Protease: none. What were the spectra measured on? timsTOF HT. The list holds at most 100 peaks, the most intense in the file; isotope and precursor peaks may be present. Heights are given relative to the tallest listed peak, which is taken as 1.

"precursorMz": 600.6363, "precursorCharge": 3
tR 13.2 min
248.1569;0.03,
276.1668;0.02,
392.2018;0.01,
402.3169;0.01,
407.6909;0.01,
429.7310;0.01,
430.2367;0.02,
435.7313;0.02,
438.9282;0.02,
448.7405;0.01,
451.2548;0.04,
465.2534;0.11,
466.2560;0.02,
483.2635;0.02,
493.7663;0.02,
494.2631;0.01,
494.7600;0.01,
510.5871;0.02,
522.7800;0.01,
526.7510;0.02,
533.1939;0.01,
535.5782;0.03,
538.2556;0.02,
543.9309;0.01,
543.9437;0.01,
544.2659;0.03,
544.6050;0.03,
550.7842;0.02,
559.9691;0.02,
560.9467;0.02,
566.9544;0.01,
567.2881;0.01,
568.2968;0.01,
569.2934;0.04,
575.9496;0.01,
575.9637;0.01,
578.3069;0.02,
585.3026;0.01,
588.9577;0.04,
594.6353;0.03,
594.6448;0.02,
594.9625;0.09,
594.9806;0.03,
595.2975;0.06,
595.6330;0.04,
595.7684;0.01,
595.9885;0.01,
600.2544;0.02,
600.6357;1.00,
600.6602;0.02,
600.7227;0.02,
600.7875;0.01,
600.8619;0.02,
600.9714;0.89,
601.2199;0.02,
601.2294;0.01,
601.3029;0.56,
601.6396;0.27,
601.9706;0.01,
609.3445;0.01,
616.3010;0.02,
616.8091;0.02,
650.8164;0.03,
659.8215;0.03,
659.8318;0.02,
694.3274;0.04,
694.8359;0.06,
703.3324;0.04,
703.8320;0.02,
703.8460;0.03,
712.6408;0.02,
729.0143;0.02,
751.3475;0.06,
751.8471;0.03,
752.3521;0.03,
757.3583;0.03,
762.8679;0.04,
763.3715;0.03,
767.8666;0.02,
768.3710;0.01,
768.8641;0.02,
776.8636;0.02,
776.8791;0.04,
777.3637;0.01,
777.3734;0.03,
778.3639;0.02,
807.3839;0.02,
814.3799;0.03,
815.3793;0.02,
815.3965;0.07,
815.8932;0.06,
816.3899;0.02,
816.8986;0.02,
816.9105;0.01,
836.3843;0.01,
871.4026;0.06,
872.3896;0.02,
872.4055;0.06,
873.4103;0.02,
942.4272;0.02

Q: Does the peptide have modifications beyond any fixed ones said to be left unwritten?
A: No.

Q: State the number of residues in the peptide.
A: Its length is 18 residues.

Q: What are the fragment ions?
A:
| m/z | ion |
|---|---|
| 248.1569 | y2 |
| 407.6909 | y8++ |
| 429.7310 | b8++ |
| 465.2534 | b9++ |
| 493.7663 | b10++ |
| 494.2631 | b10++ isotope |
| 494.7600 | b10++ 2nd isotope |
| 526.7510 | y11-H2O++ |
| 543.9309 | y16+++ |
| 550.7842 | b12++ |
| 569.2934 | y5 |
| 594.6353 | p-H2O+++ |
| 594.9625 | p-NH3+++ |
| 595.2975 | p-NH3+++ isotope |
| 595.6330 | p-NH3+++ 2nd isotope |
| 600.6357 | p+++ |
| 616.3010 | b13++ |
| 650.8164 | b14-H2O++ |
| 659.8215 | b14++ |
| 694.3274 | b15-H2O++ |
| 694.8359 | b15-NH3++ |
| 703.3324 | b15++ |
| 703.8320 | b15++ isotope |
| 751.3475 | y15++ |
| 751.8471 | y15++ isotope |
| 752.3521 | y15++ 2nd isotope |
| 757.3583 | y7 |
| 767.8666 | b16-H2O++ |
| 768.3710 | b16-H2O++ isotope |
| 776.8791 | b16++ |
| 814.3799 | y8 |
| 815.3793 | y8 isotope |
| 815.3965 | y16++ |
| 815.8932 | y16++ isotope |
| 816.3899 | y16++ 2nd isotope |
| 816.8986 | y16++ 3rd isotope |
| 871.4026 | y9 |
| 872.4055 | y9 isotope |
| 873.4103 | y9 2nd isotope |
| 942.4272 | y10 |

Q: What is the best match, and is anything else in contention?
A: GLKMRGSQAGGGMSSFKT - high, 99%